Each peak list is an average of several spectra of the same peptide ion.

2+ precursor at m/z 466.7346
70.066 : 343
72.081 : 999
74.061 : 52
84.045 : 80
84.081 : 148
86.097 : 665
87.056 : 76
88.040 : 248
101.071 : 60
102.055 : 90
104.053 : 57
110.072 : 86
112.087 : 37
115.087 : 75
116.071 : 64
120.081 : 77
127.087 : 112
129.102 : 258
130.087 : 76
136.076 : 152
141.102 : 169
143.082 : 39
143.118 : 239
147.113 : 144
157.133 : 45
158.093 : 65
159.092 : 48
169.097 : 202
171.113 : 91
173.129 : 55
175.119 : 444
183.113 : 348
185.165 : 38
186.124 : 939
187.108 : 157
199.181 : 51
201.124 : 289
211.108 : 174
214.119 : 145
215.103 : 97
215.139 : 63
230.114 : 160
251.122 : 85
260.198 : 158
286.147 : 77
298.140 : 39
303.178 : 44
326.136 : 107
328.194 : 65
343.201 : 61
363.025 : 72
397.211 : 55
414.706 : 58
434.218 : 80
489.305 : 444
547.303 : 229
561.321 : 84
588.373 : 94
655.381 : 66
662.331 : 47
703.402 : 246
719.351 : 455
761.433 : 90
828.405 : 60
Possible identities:
1) NVGDLMQR: 99%
Modified residues: none
Calculated monoisotopic mass: 931.4546 Da
Matched intensity: 45%
Source protein: Replicative helicase loader DnaC (dnaC, P0AEF0)
Order not fixed by the main ion series: N1-V2
Peak identities: 72.081 [immonium V], 84.045 [immonium Q-NH3], 86.097 [immonium L/I], 87.056 [a1], 88.040 [immonium D], 101.071 [immonium Q], 104.053 [immonium M], 112.087 [immonium R-NH3], 158.093 [y1-NH3], 175.119 [y1], 186.124 [a2], 214.119 [b2], 303.178 [y2], 434.218 [y3], 547.303 [y4], 662.331 [y5], 719.351 [y6]

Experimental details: Species of origin: Escherichia coli. Note that fragmentation was by HCD.